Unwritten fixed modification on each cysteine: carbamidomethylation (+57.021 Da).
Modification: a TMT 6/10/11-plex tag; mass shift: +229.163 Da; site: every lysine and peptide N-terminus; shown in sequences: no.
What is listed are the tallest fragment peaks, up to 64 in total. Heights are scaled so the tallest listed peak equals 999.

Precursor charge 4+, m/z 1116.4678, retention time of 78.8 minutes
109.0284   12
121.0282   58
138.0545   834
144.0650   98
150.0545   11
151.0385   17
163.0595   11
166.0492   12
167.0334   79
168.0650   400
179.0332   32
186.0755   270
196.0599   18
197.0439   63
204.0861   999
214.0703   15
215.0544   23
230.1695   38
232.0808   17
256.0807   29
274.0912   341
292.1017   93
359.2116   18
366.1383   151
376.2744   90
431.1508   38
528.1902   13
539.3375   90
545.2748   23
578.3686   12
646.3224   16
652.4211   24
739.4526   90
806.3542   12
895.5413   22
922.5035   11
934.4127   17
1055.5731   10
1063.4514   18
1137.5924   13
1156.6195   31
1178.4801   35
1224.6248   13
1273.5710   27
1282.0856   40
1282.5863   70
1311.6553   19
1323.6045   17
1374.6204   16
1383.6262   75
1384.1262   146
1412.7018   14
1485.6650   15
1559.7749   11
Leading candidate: EGETCGAEDNDTCGVSLYK, glycosylated (about 1899 Da of glycan, composition uncertain), taking the precursor as the M+1 isotope peak
Match confidence: 0.90
Observed mass: 4461.842 Da
Interpreted peaks: 138.0545: HexNAc fragment, 144.0650: HexNAc fragment, 168.0650: HexNAc-2H2O, 186.0755: HexNAc-H2O, 204.0861: HexNAc, 230.1695: cleaved tag, 359.2116: b1, 366.1383: HexHexNAc, 376.2744: y1, 528.1902: Hex2HexNAc, 539.3375: y2, 545.2748: b3, 646.3224: b4, 652.4211: y3, 739.4526: y4, 806.3542: b5, 895.5413: y6, 934.4127: b7, 1055.5731: y7, 1063.4514: b8, 1156.6195: y8, 1178.4801: b9, 1282.0856: Y0++, 1282.5863: Y0++ isotope, 1383.6262: Y1++, 1384.1262: Y1++ isotope

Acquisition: Source species: Mus musculus. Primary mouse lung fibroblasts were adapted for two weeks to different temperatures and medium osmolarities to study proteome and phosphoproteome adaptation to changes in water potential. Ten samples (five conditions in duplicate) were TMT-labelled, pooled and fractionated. The sample: material: primary lung fibroblasts; tmt channels: control, hypoosmotic, hyperosmotic, low temperature, high temperature (duplicates) mixed in one run. The sample was digested using trypsin. Recorded with HCD fragmentation (instrument: Q Exactive).